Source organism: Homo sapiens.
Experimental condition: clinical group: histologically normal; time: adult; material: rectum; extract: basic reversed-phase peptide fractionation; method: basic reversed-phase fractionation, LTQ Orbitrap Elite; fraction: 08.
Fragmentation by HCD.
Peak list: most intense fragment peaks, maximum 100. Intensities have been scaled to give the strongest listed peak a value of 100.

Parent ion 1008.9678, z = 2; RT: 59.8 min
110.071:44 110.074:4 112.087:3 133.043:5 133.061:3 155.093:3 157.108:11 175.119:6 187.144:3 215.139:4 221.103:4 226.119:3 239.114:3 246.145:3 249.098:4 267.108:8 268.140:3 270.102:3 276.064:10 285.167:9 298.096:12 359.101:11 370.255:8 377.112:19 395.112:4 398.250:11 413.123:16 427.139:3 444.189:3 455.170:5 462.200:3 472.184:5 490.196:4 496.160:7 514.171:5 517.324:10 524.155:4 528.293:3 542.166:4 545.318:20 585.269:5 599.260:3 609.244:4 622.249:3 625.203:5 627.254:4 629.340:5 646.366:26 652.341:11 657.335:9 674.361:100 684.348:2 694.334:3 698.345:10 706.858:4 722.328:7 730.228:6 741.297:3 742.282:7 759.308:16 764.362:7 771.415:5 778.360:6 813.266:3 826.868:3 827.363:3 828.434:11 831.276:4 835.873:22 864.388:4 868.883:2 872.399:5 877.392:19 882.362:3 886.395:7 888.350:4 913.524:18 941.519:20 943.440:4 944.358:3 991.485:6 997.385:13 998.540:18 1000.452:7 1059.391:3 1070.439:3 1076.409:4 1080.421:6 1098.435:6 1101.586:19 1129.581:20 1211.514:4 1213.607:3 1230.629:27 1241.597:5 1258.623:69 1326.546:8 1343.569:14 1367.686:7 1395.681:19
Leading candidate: RQIFEPGLGMEHC[Carbamidomethyl]DTLN (99%)
Mods: carbamidomethylation on C13; Elemental formula: C85H133N25O28S2; Calculated mass: 2015.9193 Da; Precursor mass error: +0.9 ppm; Bonds covered: 15 of 16; Organism: Homo sapiens; Neutral mass: 2015.921 Da; Order not fixed by the main ion series: R1-Q2
What each peak is: immonium H (110.071) | immonium R-NH3 (112.087) | immonium C(cam) (133.043) | y1 (133.061) | TL-CO internal (187.144) | TL internal (215.139) | EH-CO internal (239.114) | y2 (246.145) | EH-H2O internal (249.098) | EH internal (267.108) | b2-NH3 (268.140) | HC[Carbamidomethyl]-CO internal (270.102) | C[Carbamidomethyl]D internal (276.064) | b2 (285.167) | HC[Carbamidomethyl] internal (298.096) | C[Carbamidomethyl]DT-H2O internal (359.101) | a3 (370.255) | C[Carbamidomethyl]DT internal (377.112) | b3 (398.250) | HC[Carbamidomethyl]D internal (413.123) | EHC[Carbamidomethyl] internal (427.139) | GMEH internal (455.170) | C[Carbamidomethyl]DTL internal (490.196) | HC[Carbamidomethyl]DT internal (514.171) | a4 (517.324) | b4-NH3 (528.293) | EHC[Carbamidomethyl]D internal (542.166) | b4 (545.318) | PGLGME internal (585.269) | y5 (622.249) | a5 (646.366) | b5-NH3 (657.335) | b5 (674.361) | b12(2+) (698.345) | y6-H2O (741.297) | y6-NH3 (742.282) | y6 (759.308) | b6 (771.415) | b13(2+) (778.360) | b14-H2O(2+) (826.868) | b14-NH3(2+) (827.363) | b7 (828.434) | b14(2+) (835.873) | b15-H2O(2+) (877.392) | b15(2+) (886.395) | y7 (888.350) | a8 (913.524) | b8 (941.519) | b9 (998.540) | prec-NH3(2+) (1000.452) | y9-NH3 (1059.391) | y9 (1076.409) | a10 (1101.586) | b10 (1129.581) | a11 (1230.629) | b11-NH3 (1241.597) | b11 (1258.623) | y12-NH3 (1326.546) | y12 (1343.569) | a12 (1367.686) | b12 (1395.681)